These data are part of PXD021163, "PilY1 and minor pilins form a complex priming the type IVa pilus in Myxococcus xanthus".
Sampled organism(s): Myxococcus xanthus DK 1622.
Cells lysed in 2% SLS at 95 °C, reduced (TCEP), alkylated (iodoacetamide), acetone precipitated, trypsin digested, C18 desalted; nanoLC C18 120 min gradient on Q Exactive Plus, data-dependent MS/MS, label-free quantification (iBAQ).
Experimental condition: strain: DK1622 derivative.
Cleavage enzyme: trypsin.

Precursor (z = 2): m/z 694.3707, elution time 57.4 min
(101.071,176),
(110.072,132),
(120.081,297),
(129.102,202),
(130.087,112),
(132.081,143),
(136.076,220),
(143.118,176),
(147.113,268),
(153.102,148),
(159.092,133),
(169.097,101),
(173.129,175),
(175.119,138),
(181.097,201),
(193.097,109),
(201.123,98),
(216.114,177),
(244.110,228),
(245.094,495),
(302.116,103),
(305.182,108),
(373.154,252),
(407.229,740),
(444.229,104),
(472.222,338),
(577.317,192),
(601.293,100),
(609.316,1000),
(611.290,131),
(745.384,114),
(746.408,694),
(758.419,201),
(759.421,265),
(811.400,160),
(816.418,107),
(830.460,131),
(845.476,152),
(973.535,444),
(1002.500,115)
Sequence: GLPM(ox)GAVPLEPYK (prob. 99%)
Formula: C64H102N14O18S
Monoisotopic mass: 1386.7217 Da
Intensity explained: 61%
Cleavages seen: 7 of 12
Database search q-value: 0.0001
Source protein: Amidohydrolase family protein (MXAN_0094, Q1DG46)
Location: 184-196
Measured neutral mass: 1386.727 Da
Ions assigned: 129.102 y1-H2O | 130.087 y1-NH3 | 136.076 imm. Y | 143.118 a2 | 147.113 y1 | 153.102 b2-H2O | 245.094 int(PM(ox)) | 302.116 int(PM(ox)G) | 373.154 int(PM(ox)GA) | 407.229 y3 | 444.229 a5 | 472.222 b5 | 577.317 y11-CH4SO^2+ | 609.316 y11^2+ | 746.408 y6 | 845.476 y7 | 973.535 y9